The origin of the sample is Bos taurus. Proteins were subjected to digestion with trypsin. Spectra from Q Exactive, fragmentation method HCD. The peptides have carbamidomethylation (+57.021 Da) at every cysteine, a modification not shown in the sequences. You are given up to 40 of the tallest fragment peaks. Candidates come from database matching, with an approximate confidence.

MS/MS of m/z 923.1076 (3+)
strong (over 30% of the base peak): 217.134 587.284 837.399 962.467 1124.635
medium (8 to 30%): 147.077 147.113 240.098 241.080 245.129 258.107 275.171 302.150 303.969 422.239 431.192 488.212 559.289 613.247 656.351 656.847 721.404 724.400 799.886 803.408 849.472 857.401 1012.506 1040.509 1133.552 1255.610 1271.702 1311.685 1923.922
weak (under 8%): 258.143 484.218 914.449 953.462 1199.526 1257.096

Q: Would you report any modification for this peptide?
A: None to report.

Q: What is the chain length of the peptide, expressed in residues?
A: The peptide has 24 residues.

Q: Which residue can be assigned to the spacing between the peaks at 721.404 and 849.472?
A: gap=128.068; residue=glutamine (Q); residue mass=128.059

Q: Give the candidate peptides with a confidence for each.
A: EQPFGEGVPLDGDDPDHIQWIFQK (prob. 99%)

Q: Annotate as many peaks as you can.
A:
- y16++, 962.467
- int PFGEGV, 587.284
- int PF-CO, 217.134
- int PFGE, 431.192
- b2, 258.107
- b2-H2O, 240.098
- y3, 422.239
- int PLDGDD, 613.247
- y22++, 1255.610
- y20++, 1133.552
- y10, 1311.685
- y18++, 1040.509
- y16, 1923.922
- int PF, 245.129
- int PFGEG, 488.212
- y10++ 13C, 656.847
- y13++, 799.886
- y10++, 656.351
- int PFG, 302.150
- y1, 147.113
- y2, 275.171
- y5, 721.404
- b2-NH3, 241.080
- y6, 849.472
- y14++, 857.401
- y2-NH3, 258.143
- b4-H2O, 484.218
- y16-H2O++, 953.462

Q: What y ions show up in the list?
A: y1, y2, y3, y5, y6, y10, y13, y14, y16, y18, y20 and y22.

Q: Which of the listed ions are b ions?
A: b2.

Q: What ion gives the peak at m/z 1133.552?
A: m/z 1133.552 represents y20++, namely the last 20 residues (GEGVPLDGDDPDHIQWIFQK), charge 2+.